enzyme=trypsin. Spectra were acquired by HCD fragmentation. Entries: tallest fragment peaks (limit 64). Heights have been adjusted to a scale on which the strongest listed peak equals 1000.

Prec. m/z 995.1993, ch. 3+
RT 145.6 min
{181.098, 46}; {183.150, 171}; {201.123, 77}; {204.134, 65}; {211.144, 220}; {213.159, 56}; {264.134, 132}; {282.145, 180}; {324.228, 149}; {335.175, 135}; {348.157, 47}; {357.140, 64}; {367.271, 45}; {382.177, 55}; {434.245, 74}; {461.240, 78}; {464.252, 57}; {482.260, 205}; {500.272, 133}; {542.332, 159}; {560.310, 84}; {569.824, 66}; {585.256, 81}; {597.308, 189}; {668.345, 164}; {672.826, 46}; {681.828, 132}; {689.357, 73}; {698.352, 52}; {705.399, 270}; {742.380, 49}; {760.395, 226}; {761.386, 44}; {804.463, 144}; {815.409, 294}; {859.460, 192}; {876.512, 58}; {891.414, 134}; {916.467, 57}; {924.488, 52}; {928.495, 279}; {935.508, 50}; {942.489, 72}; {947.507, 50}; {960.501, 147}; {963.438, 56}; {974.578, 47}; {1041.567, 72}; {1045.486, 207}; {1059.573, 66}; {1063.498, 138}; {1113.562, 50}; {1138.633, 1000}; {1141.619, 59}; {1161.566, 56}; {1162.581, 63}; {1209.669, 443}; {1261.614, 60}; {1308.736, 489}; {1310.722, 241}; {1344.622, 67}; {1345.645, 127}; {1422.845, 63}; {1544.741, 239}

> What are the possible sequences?
LSPTTPSYIVESDATIVAPLIFAYVMGK
Probability: 99%

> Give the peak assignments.
| m/z | ion |
|---|---|
| 1138.633 | y10 |
| 1308.736 | y12 |
| 1209.669 | y11 |
| 815.409 | y7 |
| 928.495 | y8 |
| 705.399 | int PLIFAY |
| 1544.741 | b15-18 |
| 211.144 | int PL |
| 482.260 | b5-18 |
| 597.308 | y5 |
| 183.150 | int PL-28 |
| 668.345 | y6 |
| 542.332 | int PLIFA |
| 324.228 | int PLI |
| 960.501 | b9 |
| 335.175 | y3 |
| 500.272 | b5 |
| 560.310 | int PSYIV |
| 461.240 | int PSYI |
| 201.123 | b2 |
| 434.245 | y4 |
| 942.489 | b9-18 |
| 1041.567 | y9 |
| 569.824 | y10^2+ |
| 1059.573 | b10 |
| 204.134 | y2 |
| 1141.619 | y21-18^2+ |
| 213.159 | int IV |
| 382.177 | int FAY |
| 348.157 | int PSY |

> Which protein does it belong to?
Dys protein (dys, Q6MKN9, Bdellovibrio bacteriovorus), residues 296 to 323.

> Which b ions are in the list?
b2, b5, b9 and b10.

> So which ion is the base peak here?
m/z 1138.633 corresponds to y10, i.e. the last 10 residues (PLIFAYVMGK), charge 1+.

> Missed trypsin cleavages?
It has none.